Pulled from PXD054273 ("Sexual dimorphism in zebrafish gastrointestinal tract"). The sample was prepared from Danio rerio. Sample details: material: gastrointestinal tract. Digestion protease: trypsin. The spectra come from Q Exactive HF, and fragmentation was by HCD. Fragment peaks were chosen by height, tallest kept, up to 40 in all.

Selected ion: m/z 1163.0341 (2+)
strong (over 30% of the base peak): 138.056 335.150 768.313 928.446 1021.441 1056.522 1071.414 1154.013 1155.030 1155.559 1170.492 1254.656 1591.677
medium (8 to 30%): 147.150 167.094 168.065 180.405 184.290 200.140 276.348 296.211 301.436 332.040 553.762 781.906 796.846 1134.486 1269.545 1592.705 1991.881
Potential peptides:
  GILGYTEH(+57.02)QVVSTDFNGDC(+57.02)R | weak, 40%
Measured neutral mass: 2324.054 Da
Marked peaks: y2 = 335.150, y6 = 768.313, y9 = 1071.414, y10 = 1170.492, y11 = 1269.545, y13 = 1591.677, y17++ = 1021.441, b8 = 928.446, b9 = 1056.522, b10 = 1155.559, b11 = 1254.656, precursor-H2O++ = 1154.013